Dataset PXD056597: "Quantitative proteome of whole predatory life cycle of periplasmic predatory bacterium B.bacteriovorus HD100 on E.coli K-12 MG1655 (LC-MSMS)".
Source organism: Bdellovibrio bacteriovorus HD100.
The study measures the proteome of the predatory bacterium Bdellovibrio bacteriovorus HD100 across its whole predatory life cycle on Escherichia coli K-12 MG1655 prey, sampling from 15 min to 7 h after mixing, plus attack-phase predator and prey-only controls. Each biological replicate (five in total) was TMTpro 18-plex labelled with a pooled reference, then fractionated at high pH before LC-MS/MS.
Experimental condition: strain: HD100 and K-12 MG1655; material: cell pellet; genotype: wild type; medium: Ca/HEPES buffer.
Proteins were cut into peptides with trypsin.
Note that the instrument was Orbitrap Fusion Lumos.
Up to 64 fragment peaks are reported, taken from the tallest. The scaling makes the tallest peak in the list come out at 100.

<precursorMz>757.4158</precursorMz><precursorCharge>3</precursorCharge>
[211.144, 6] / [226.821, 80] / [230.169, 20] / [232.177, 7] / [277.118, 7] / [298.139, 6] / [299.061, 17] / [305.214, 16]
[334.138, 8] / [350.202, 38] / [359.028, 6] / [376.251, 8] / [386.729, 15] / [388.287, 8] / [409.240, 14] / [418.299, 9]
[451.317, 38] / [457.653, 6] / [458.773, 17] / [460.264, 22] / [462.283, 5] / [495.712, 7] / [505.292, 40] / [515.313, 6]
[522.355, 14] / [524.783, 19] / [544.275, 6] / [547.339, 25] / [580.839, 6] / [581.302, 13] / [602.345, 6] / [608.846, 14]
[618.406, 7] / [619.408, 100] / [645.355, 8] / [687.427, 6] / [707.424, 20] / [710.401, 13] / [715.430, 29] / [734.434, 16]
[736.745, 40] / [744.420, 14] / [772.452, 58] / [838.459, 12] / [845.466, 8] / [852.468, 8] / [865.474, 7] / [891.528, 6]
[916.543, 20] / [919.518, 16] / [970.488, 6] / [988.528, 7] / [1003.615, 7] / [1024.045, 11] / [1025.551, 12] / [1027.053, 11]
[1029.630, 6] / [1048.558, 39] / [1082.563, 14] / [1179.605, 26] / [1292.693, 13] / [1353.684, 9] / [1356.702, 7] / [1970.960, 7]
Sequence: (+304.21)-AEPLGFEMIIMDPAK(+304.21) [99%]
Mods: a TMTpro tag on the N-terminus and a TMTpro tag on K15
Elemental formula: C91[13C]14H170N18[15N]4O28S2
Calculated mass: 2269.2347 Da
Precursor mass error: -4.0 ppm
Intensity explained: 42%
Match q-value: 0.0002
Protein: Glycine dehydrogenase (decarboxylating) (gcvP, A0A150WRZ0)
Protein positions: 189-203
Neutral mass: 2269.226 Da
Explained peaks:
| m/z | ion |
|---|---|
| 451.317 | y1 |
| 522.355 | y2 |
| 619.408 | y3 |
| 734.434 | y4 |
| 865.474 | y5 |
| 376.251 | b1 |
| 505.292 | b2 |
| 602.345 | b3 |
| 715.430 | b4 |
| 772.452 | b5 |
| 919.518 | b6 |
| 1048.558 | b7 |
| 1179.605 | b8 |
| 1292.693 | b9 |
| 891.528 | a6 |
| 334.138 | internal GFE |
| 544.275 | internal PLGFE |
| 305.214 | cleaved tag |